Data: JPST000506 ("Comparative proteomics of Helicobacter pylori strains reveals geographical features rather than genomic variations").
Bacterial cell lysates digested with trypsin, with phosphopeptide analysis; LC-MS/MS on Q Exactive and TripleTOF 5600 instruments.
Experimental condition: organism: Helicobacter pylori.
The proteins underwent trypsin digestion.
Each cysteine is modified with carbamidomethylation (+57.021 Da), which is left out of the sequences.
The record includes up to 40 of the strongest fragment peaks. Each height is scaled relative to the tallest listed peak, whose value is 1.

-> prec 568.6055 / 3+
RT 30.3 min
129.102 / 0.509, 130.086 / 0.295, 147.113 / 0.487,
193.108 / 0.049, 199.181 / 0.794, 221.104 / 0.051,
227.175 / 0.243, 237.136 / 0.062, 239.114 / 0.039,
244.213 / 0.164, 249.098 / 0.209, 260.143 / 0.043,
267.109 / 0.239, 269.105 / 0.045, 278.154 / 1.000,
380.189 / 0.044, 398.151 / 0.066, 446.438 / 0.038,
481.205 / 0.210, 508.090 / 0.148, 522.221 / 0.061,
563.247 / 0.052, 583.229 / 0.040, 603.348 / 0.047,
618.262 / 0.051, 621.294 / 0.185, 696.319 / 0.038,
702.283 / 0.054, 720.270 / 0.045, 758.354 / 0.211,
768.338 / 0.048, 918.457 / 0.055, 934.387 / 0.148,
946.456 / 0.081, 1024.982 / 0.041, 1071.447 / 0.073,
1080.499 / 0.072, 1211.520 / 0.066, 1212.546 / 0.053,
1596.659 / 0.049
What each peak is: 278.154 is y2, 199.181 is a2, 129.102 is y1-H2O, 147.113 is y1, 130.086 is y1-NH3, 227.175 is b2, 267.109 is int. EH, 758.354 is y6, 481.205 is int. HVED, 249.098 is int. EH-H2O, 621.294 is y5, 946.456 is b8, 1080.499 is y9, 398.151 is int. EHM, 1211.520 is y10, 237.136 is int. HV, 522.221 is y4, 918.457 is a8, 269.105 is int. HM, 260.143 is y2-H2O, 239.114 is int. EH-CO
Rank 1: IIEHMNAHHVEDMK (prob. 99%)
Modified residues: none
Precursor mass error: +1.6 ppm
Protein match: Heme oxygenase HugZ (hugZ, O25087)
Protein positions: 5-18